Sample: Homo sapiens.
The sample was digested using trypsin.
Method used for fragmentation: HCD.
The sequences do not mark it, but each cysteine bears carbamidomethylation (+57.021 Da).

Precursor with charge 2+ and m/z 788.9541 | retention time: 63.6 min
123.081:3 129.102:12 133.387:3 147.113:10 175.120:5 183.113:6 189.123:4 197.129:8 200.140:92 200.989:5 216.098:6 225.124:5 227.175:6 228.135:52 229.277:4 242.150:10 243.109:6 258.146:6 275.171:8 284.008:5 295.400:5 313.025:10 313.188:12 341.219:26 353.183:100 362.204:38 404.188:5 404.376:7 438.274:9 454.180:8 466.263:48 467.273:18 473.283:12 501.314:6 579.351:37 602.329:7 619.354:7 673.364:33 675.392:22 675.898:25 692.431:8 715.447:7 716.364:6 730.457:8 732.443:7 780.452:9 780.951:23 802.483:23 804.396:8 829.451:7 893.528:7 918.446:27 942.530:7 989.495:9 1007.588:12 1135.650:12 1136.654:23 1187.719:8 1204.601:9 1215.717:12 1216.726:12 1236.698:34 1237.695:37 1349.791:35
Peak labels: 129.102 is y1-H2O, 147.113 is y1, 200.140 is a2, 228.135 is b2, 258.146 is y2-NH3, 275.171 is y2, 341.219 is b3, 362.204 is y3, 675.392 is y11++, 675.898 is y11++ iso1, 730.457 is y6, 780.452 is precursor-NH3++, 829.451 is b7-H2O, 893.528 is y7, 1135.650 is y9, 1187.719 is a10, 1215.717 is b10, 1216.726 is b10 iso1, 1236.698 is y10, 1237.695 is y10 iso1, 1349.791 is y11
Peptide: NILTEIYRIVSQK
Est. probability: 0.99
Alternative assignments: -
Chemical formula: C71H121N19O21 | Monoisotopic mass: 1575.8984 Da | Error: -3.0 ppm | Share of listed intensity explained: 45% | Bond coverage: 8 of 12 | Measured neutral mass: 1575.894 Da | Order not fixed by the main ion series: N1-I2, E5-I6, R8-V10